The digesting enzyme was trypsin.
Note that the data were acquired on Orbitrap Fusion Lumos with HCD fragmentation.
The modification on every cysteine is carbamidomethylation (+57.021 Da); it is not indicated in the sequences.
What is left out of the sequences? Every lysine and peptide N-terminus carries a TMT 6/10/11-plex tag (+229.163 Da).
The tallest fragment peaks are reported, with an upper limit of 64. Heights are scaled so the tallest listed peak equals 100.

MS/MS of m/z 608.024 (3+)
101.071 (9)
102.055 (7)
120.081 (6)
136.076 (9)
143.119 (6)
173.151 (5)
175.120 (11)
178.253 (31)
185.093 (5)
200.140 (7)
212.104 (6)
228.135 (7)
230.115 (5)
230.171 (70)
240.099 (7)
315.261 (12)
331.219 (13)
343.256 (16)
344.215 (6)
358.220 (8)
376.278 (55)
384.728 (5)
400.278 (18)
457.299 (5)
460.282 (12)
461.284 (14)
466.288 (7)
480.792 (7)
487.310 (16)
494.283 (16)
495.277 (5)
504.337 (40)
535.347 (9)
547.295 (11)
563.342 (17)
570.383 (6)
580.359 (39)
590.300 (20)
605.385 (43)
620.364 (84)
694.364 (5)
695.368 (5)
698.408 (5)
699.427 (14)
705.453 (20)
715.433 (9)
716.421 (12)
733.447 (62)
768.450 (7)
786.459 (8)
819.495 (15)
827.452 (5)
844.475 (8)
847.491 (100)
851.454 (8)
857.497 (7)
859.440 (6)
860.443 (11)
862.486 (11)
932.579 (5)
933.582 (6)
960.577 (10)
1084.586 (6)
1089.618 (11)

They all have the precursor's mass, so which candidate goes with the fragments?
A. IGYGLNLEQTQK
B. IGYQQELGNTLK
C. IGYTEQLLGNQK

Chosen: A (IGYGLNLEQTQK). Looking at matched b and y ions, we get 12 for A, 4 for B and 5 for C.

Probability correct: 0.99
Matched peaks:
  101.071 immonium Q
  102.055 immonium E
  136.076 immonium Y
  200.140 int LN-28
  212.104 int QT-18
  228.135 int LN
  230.115 int QT
  230.171 intact tag
  315.261 a1
  343.256 b1
  358.220 y4-18^2
  376.278 y1
  400.278 b2
  487.310 y2-17
  504.337 y2
  535.347 a3
  563.342 b3
  605.385 y3
  620.364 b4
  705.453 a5
  715.433 b5-18
  716.421 y4-17
  733.447 b5
  819.495 a6
  844.475 y5-18
  847.491 b6
  862.486 y5
  932.579 a7
  933.582 a7 iso1
  960.577 b7
  1089.618 b8